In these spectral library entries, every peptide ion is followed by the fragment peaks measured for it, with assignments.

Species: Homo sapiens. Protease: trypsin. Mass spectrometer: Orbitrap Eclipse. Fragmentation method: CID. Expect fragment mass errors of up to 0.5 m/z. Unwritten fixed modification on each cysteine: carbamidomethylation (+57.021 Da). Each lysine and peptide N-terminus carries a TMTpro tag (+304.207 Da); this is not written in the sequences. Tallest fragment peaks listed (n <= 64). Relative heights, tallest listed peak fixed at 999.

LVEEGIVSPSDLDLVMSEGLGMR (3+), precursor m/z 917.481
363.2 162 y3
473.4 86 b6(2+)
476.3 72 y4
517.4 55 b2
522.8 111 b7(2+)
528.3 68
533.3 249 y5
534.2 44 y5 M+1
566.4 138 b8(2+)
615.3 138
646.5 53 b3
662.3 187 y6
663.4 66 y6 M+1
728.4 90
740.3 48
749.4 383 y7
750.4 148 y7 M+1
775.4 56 b4
801.7 55
810.6 213 y15(2+)
827.4 120
828.5 44
830.0 59 b13(2+)
832.5 157 b5
833.5 48 b5 M+1
854.1 261 y16(2+)
855.0 64
862.4 50 y8-H2O
880.4 401 y8
881.4 155 y8 M+1
886.8 240 b14(2+)
905.7 85
936.2 753 b15(2+)
937.1 113
945.6 250 b6
946.6 87 b6 M+1
958.5 57
979.5 163 y9
980.5 69 y9 M+1
1001.7 304 b16(2+)
1002.5 96
1044.7 999 b7
1045.6 511 b7 M+1
1046.6 89
1092.6 50 y10
1101.2 57
1113.6 66 b8-H2O
1131.7 413 b8
1132.7 184 b8 M+1
1138.3 162 b19(2+)
1194.9 376 b20(2+)
1195.7 98
1207.6 97 y11
1223.4 222 b21(2+)
1224.2 69
1231.5 58
1288.9 134 b22(2+)
1289.8 48
1401.7 52
1619.7 65 y15
1620.7 60 y15 M+1
1706.8 56 y16
1707.8 48 y16 M+1
1871.0 56 b15
Match confidence: high

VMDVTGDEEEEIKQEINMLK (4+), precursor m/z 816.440
388.3 16
450.4 15
451.3 202 y1
452.3 25 y1 M+1
564.4 148 y2
565.4 36 y2 M+1
640.8 16
690.4 15
695.5 162 y3
696.5 19 y3 M+1
705.5 25 b10(2+)
717.4 19
718.4 17
738.1 21
749.5 22 b4
753.2 15
763.6 24
770.1 52 b11(2+)
771.0 13
775.4 15
780.4 23
781.3 299
782.0 70
788.5 17
789.8 17
792.5 27 y4-NH3
793.6 13 y4-NH3 M+1
794.6 18
798.3 60
799.3 58
800.4 22
804.6 18
809.5 36 y4
826.5 41 b12(2+)
827.7 17
850.6 14
851.5 14
857.0 108
865.7 22
876.9 14
894.7 20
900.7 999 b18(3+)
901.6 108
902.8 18
907.8 14
921.6 17
922.6 43 y5
923.6 24 y5 M+1
932.7 23
933.8 24
938.4 151
939.5 13
943.1 26
955.6 16
958.8 21
990.6 51
998.5 15
1042.7 120 b13(2+)
1043.6 27
1079.6 14
1106.7 25 b14(2+)
1151.5 17
1171.3 25 b15(2+)
1227.7 34 b16(2+)
Match confidence: high

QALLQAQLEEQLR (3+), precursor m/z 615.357
242.1 41
288.2 76 y2
309.2 32
365.7 239 b4(2+)
416.2 91 y3
429.7 157
430.3 53
433.3 49 b1
449.3 37
451.3 40
458.3 62 y7(2+)
465.4 535 b6(2+)
466.4 29
485.4 31
493.9 124 y8(2+)
504.2 182 b2
505.4 45 b2 M+1
528.6 53
529.4 225 b7(2+)
532.3 94
545.3 230 y4
546.3 78 y4 M+1
548.5 51
549.4 55
557.9 109 y9(2+)
571.9 30
577.4 33
585.9 999 b8(2+)
587.1 76
588.4 29
589.3 75 a3
597.2 75
598.4 33
600.9 49
603.8 51
606.5 42
650.5 245 b9(2+)
656.3 34 y5-H2O
657.2 34
673.2 69
674.3 452 y5
675.3 98 y5 M+1
715.0 135 b10(2+)
730.5 184 b4
731.5 47 b4 M+1
769.2 35
770.2 32
779.0 146 b11(2+)
787.4 268 y6
788.4 96 y6 M+1
826.6 29
835.6 850 b12(2+)
836.5 84
858.5 136 b5
859.5 38 b5 M+1
915.4 196 y7
916.5 53 y7 M+1
929.5 87 b6
930.5 30 b6 M+1
969.4 30 y8-NH3
986.4 118 y8
987.5 53 y8 M+1
1057.5 41 b7
1114.4 35
Match confidence: high

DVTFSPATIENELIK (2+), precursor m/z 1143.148
420.2 367 b1
451.4 725 y1
452.2 250 y1 M+1
519.3 214 b2
564.4 316 y2
620.3 317 b3
677.5 231 y3
692.3 202
750.0 420
767.4 480 b4
768.4 179 b4 M+1
806.6 261 y4
807.5 440
822.5 186
836.5 255 b5-H2O
854.5 716 b5
855.5 386 b5 M+1
920.5 270 y5
990.4 193
991.4 190
1010.6 418
1017.1 179
1030.4 476
1031.3 267
1047.2 181
1049.6 592 y6
1050.7 441 y6 M+1
1060.3 894
1061.2 195
1081.5 234
1093.3 254
1102.3 214
1103.4 212
1115.8 228
1116.9 820
1125.6 455
1178.8 218
1190.2 288
1196.6 235
1197.8 223
1218.7 219 b9-H2O
1219.7 189 b9-H2O M+1
1247.9 212
1304.1 397
1309.8 347
1310.8 183
1366.7 228
1368.7 262
1431.8 594 y10
1432.9 999
1489.6 422
1516.8 205
1518.8 359 y11
1519.8 387 y11 M+1
1608.7 200 b12
1609.8 251
1667.0 179
1721.9 185 b13
1723.0 342
1767.0 219 y13
1768.0 267 y13 M+1
1835.1 356 b14
1836.0 679
1867.0 286
Match confidence: high

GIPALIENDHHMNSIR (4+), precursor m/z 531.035
274.8 92
286.6 78
322.3 70
379.0 107
398.8 88
418.3 356 y10(3+)
430.8 157
435.3 68
447.5 103
448.3 110
451.3 368
452.3 112
456.0 298
456.7 61
474.3 65
475.3 522 b2
476.4 97 b2 M+1
489.3 62 y4
493.7 318 y12(3+)
494.6 111
495.4 855
498.3 64
503.4 112
505.0 586
505.9 62
513.2 85
514.1 116
515.2 105
517.7 90
519.0 88
522.1 238
548.4 191
549.7 775 y14(3+)
550.4 140
562.4 208 y9(2+)
570.7 310
571.4 108
617.7 125
618.5 179
627.0 731 y10(2+)
627.8 90
643.4 468 b4
644.4 149 b4 M+1
652.6 58
658.3 89
664.1 116
664.9 69
666.2 64
674.5 92
675.4 60
683.5 999 y11(2+)
684.4 215
702.0 131
730.6 62
731.5 81
740.1 505 y12(2+)
741.0 83
751.7 82 b11(2+)
756.5 287 b5
757.4 106
775.6 193 y13(2+)
776.5 75
794.5 58
824.1 89 y14(2+)
Match confidence: high

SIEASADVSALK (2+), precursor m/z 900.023
451.3 629 y1
564.3 266 y2
632.9 343
634.4 487 b3
635.4 247 y3
668.4 218
680.5 249
682.5 242
705.4 276 b4
716.8 192
722.5 583 y4
744.9 170
792.4 171 b5
821.5 609 y5
843.5 176
845.6 187
846.7 190
855.3 226
863.5 491 b6
864.6 467
867.3 402
868.0 508
868.8 278
871.6 204
872.5 203
873.4 410
877.6 202
878.8 999
881.8 418
883.7 182
885.3 225
890.9 250 parent-H2O(2+)
913.0 202
936.6 253 y6
978.5 893 b7
986.0 270
986.7 374
987.4 185
1007.6 240 y7
1009.2 292
1039.3 376
1041.4 304
1044.8 256
1058.7 178
1077.6 446 b8
1078.4 415
1080.5 203
1081.6 219
1085.2 283
1094.7 295 y8
1164.7 284 b9
1165.6 514 y9
1217.6 202 b10-H2O
1235.7 224 b10
1294.7 219 y10
1348.8 416 b11
1569.9 181
1638.9 244
1640.0 247
1640.9 335
1641.8 525
1642.9 309
1643.9 549
1644.9 307
Match confidence: high